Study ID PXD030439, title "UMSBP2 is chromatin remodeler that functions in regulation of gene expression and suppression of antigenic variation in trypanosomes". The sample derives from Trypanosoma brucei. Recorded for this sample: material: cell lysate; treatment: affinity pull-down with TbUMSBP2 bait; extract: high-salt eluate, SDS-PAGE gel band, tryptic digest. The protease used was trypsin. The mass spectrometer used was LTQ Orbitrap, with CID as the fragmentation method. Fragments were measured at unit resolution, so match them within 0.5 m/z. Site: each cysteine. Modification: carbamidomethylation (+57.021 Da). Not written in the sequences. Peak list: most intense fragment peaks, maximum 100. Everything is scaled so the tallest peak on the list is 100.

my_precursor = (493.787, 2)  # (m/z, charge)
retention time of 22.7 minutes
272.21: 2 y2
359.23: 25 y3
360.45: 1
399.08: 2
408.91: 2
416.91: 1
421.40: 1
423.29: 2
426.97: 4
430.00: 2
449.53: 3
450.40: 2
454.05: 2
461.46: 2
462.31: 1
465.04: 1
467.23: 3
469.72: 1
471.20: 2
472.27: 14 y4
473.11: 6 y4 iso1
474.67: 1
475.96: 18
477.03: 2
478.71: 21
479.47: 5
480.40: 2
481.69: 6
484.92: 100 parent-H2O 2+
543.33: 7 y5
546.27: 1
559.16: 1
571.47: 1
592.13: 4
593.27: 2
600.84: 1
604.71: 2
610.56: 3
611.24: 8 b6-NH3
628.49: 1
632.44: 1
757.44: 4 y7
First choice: QTTLAISPR, 99%
Modified residues: none
Chemical formula: C42H75N13O14
Explained intensity: 62%
Bonds covered: 5 of 8
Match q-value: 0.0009
From protein: Paraflagellar rod component (Tb08.30K1.530, Q57TU7)
Protein positions: 476-484
Protein's organism: Trypanosoma brucei
Observed mass: 985.559 Da
Order not shown by the fragments: Q1-T2, T3-L4, P8-R9